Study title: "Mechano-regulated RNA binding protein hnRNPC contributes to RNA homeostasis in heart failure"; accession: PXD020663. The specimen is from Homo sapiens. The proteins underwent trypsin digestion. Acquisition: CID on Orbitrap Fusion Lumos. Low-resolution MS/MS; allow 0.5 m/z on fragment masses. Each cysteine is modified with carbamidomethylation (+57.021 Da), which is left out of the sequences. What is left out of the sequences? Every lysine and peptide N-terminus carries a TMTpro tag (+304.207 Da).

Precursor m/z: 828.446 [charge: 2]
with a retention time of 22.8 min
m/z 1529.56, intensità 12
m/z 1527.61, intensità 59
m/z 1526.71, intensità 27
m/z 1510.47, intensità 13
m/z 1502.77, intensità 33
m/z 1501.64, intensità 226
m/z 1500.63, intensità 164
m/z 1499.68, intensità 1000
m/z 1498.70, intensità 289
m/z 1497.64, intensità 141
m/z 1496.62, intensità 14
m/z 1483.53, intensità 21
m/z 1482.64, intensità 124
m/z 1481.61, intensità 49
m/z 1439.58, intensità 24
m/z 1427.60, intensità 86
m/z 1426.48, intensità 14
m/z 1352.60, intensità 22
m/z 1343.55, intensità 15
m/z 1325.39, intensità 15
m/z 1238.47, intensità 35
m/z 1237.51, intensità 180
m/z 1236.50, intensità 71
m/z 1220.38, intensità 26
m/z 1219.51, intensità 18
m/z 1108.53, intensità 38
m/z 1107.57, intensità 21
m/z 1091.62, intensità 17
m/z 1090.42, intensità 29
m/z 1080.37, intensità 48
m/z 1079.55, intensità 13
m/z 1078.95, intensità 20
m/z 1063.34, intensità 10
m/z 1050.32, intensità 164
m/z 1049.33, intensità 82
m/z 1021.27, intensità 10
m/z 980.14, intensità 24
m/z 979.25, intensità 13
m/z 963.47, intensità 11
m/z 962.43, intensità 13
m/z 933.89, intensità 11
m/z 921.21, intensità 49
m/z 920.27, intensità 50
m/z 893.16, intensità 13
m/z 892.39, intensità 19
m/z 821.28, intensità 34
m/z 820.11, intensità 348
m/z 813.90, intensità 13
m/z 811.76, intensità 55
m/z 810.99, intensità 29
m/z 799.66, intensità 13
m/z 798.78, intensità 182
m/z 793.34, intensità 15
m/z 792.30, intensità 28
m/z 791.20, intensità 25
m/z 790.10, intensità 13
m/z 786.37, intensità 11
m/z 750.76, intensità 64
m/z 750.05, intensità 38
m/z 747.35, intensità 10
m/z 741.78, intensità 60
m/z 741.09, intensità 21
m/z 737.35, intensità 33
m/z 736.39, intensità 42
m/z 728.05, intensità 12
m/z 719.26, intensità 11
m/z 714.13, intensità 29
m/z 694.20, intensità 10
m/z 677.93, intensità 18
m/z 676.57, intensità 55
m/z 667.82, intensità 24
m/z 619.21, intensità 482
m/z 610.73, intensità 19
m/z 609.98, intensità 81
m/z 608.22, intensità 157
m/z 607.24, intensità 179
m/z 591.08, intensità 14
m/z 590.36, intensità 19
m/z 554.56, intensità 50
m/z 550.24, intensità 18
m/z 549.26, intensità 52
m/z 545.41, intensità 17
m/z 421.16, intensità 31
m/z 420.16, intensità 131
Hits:
- DEQNEEKR: secure
Mods: only the fixed ones | Monoisotopic mass: 1654.8772 Da | Share of listed intensity explained: 23% | Backbone bonds with an ion: 6 of 7 | Protein match: Myosin-11 (MYH11, P35749) | Location: 1584-1591 | Organism: Homo sapiens | Neutral mass: 1654.877 Da | Residues the ladder does not order: Q3-N4
Fragment matches: {"b1": 420.16, "b1 isotope": 421.16, "b2": 549.26, "b2 isotope": 550.24, "y2": 607.24, "y7-H2O++": 609.98, "y7++": 619.21, "y3": 736.39, "b4": 791.20, "b5": 920.27, "b6": 1049.33, "y6-NH3": 1090.42, "y6": 1107.57, "y7": 1236.50, "b7": 1481.61}